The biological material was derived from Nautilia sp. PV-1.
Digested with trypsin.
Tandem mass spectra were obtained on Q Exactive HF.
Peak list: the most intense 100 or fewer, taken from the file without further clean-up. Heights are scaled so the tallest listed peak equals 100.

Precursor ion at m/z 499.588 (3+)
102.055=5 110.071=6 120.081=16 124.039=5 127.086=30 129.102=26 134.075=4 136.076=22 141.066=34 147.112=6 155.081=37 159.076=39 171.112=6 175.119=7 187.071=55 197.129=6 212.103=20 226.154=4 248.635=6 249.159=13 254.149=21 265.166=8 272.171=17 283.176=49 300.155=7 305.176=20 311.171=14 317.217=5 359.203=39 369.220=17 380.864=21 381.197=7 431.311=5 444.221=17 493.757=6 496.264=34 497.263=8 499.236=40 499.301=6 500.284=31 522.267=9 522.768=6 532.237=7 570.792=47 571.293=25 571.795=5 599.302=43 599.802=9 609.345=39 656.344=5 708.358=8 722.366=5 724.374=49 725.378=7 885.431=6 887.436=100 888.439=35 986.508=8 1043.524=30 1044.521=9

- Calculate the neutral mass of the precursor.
  From (m/z − 1.00728) × 3 we get 1495.742 Da.

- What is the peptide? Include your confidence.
  GEIGPGVYDIHSPR
Confidence: confident, 99%
Next best: none in contention

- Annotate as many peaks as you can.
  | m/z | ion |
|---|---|
| 102.055 | imm(E) |
| 110.071 | imm(H) |
| 127.086 | int. GP-CO |
| 136.076 | imm(Y) |
| 155.081 | int. GP |
| 159.076 | a2 |
| 171.112 | int. IG |
| 175.119 | y1 |
| 187.071 | b2 |
| 212.103 | int. GPG |
| 248.635 | y4^2 |
| 254.149 | int. PGV |
| 272.171 | y2 |
| 300.155 | b3 |
| 305.176 | y5^2 |
| 311.171 | int. GPGV |
| 359.203 | y3 |
| 444.221 | y7^2 |
| 493.757 | y8^2 |
| 496.264 | y4 |
| 497.263 | y4 M+1 |
| 522.267 | y9^2 |
| 522.768 | y9^2 M+1 |
| 532.237 | int. PGVYD |
| 570.792 | y10^2 |
| 571.293 | y10^2 M+1 |
| 571.795 | y10^2 M+2 |
| 599.302 | y11^2 |
| 599.802 | y11^2 M+1 |
| 609.345 | y5 |
| 724.374 | y6 |
| 725.378 | y6 M+1 |
| 887.436 | y7 |
| 888.439 | y7 M+1 |
| 986.508 | y8 |
| 1043.524 | y9 |
| 1044.521 | y9 M+1 |

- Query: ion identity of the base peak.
  m/z 887.436 is y7: the last 7 residues (YDIHSPR), charge 1+.

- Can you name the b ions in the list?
  b2 and b3.

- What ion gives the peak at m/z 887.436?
  The ion observed at m/z 887.436 is y7. It represents the last 7 residues (YDIHSPR), charge 1+.

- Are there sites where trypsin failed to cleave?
  Zero.